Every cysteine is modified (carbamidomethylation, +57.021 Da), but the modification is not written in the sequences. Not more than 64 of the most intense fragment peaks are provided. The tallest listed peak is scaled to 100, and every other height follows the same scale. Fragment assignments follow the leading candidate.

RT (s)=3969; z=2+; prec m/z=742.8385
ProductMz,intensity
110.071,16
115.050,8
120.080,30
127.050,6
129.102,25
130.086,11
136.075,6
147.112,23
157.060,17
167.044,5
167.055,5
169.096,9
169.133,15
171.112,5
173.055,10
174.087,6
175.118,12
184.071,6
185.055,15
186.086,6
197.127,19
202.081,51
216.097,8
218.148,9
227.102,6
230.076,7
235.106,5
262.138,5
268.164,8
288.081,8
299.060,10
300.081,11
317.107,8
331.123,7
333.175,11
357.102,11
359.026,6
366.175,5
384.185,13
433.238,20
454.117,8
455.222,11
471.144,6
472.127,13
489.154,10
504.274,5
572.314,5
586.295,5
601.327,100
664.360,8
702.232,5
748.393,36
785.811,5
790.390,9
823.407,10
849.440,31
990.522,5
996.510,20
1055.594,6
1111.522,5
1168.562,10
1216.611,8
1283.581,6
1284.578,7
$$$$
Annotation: 120.080 [immonium F] | 129.102 [y(1)-H2O] | 130.086 [y(1)-NH3] | 147.112 [y(1)] | 169.096 [internal-PA] | 173.055 [internal-DG] | 174.087 [a(2)] | 184.071 [b(2)-H2O] | 185.055 [b(2)-NH3] | 202.081 [b(2)] | 216.097 [internal-SQ] | 218.148 [y(2)] | 230.076 [internal-ND] | 288.081 [internal-DGD] | 300.081 [b(3)-NH3] | 317.107 [b(3)] | 357.102 [b(4)-NH3] | 384.185 [internal-PASQ] | 433.238 [y(4)] | 455.222 [internal-PASQA] | 471.144 [b(5)-H2O] | 472.127 [b(5)-NH3] | 489.154 [b(5)] | 504.274 [y(5)] | 601.327 [y(6)] | 748.393 [y(7)] | 849.440 [y(8)] | 996.510 [y(9)] | 1168.562 [y(11)] | 1283.581 [y(12)] | 1284.578 [y(12) 13C]
Likeliest peptide: SNDGDFTFPASQAK [very strong, 99%]
Chemical formula: C64H93N17O24
Calculated monoisotopic mass: 1483.6579 Da
Error: +3.0 ppm
Matched intensity: 67%
Bonds covered: 10 of 13
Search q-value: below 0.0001
Species: Sparus aurata
Observed mass: 1483.662 Da
Order not shown by the fragments: S1-N2, G4-D5, S11-Q12

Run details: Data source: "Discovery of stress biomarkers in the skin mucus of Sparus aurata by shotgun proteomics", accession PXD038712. Sample species: Sparus aurata. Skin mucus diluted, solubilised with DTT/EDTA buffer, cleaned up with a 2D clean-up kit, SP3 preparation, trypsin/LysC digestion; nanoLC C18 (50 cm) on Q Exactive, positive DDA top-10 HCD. Conditions of this sample: material: skin mucus; treatment: repeated net-handling. Protease used: trypsin. The data come from Q Exactive.